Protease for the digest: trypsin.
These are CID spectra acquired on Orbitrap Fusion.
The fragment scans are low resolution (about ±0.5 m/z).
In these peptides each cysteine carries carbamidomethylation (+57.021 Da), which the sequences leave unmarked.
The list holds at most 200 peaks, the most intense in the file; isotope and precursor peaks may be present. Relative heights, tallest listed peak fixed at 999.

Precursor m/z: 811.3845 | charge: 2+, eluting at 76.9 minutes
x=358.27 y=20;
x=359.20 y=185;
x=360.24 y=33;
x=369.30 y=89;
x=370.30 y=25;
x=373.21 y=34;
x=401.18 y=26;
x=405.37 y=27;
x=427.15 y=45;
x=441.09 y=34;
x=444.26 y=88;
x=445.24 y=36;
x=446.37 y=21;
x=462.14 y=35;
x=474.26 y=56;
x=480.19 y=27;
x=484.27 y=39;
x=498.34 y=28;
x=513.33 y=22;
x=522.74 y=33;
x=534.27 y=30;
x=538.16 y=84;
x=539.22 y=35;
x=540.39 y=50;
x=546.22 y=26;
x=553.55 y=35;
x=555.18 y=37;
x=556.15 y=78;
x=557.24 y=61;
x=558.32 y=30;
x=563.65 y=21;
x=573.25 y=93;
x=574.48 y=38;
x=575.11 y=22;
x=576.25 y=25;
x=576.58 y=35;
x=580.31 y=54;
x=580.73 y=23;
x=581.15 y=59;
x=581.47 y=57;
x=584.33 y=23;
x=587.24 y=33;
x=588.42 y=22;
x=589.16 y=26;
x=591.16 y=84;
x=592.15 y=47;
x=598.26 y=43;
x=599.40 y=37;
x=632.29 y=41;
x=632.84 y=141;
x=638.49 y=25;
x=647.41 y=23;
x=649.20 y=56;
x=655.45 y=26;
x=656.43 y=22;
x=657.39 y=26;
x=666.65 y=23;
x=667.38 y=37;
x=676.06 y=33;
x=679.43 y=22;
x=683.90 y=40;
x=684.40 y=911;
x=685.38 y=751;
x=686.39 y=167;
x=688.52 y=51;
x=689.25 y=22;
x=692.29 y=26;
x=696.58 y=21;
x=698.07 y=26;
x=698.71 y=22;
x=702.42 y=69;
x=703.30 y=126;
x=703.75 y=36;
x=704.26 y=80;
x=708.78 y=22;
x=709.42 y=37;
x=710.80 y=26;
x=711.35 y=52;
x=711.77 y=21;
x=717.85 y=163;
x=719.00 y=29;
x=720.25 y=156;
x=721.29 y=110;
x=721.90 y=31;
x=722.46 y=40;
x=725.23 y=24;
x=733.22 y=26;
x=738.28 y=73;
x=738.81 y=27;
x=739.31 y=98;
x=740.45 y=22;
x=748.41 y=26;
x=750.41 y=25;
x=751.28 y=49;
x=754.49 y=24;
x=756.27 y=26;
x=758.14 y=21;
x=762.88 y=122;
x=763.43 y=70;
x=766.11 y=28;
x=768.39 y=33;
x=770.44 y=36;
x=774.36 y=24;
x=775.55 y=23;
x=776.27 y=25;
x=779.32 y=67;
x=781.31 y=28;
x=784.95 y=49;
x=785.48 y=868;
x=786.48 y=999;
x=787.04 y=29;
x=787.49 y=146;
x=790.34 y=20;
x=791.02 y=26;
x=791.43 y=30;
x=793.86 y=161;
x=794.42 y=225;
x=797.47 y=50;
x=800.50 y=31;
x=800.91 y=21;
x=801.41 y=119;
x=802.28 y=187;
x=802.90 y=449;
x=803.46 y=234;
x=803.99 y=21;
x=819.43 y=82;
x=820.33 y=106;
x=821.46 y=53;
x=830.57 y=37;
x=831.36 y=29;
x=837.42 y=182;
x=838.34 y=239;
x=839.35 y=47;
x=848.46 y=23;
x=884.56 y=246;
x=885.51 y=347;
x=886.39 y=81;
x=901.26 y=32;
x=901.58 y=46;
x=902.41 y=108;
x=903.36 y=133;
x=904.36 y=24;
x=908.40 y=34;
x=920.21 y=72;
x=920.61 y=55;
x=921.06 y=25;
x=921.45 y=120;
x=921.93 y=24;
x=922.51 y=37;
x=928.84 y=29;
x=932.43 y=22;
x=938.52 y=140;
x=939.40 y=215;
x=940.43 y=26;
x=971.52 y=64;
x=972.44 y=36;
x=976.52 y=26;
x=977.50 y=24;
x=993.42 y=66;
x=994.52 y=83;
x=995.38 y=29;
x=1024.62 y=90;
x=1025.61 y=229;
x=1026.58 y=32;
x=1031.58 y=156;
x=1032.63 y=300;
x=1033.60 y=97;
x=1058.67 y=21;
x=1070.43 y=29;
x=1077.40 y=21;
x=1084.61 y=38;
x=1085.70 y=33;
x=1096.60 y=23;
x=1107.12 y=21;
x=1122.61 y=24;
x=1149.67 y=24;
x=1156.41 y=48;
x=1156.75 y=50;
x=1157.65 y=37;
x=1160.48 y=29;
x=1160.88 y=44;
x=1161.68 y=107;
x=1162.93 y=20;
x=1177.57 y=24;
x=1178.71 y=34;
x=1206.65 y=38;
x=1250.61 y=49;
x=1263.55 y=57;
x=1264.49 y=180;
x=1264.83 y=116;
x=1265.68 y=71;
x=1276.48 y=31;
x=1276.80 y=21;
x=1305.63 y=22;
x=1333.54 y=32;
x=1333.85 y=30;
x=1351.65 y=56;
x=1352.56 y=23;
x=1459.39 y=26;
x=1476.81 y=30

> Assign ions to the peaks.
  359.20 y3
  360.24 y3 isotope
  444.26 b5-H2O
  445.24 b5-H2O isotope
  462.14 b5
  474.26 y4
  573.25 b6-H2O
  591.16 b6
  684.40 y6
  720.25 b7-H2O
  738.28 b7
  785.48 y7
  802.28 p-H2O++
  819.43 b8-H2O
  837.42 b8
  884.56 y8
  938.52 b9
  1031.58 y9
  1263.55 b12

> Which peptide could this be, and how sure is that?
#1 STTGDEFVTPLDSPR 0.99

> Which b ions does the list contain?
b5, b6, b7, b8, b9 and b12.

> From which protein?
Carbamoyl-phosphate synthase (glutamine-hydrolyzing) (AB1Y20_015083, A0AB34JXG6), residues 63 to 77.

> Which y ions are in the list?
y3, y4, y6, y7, y8 and y9.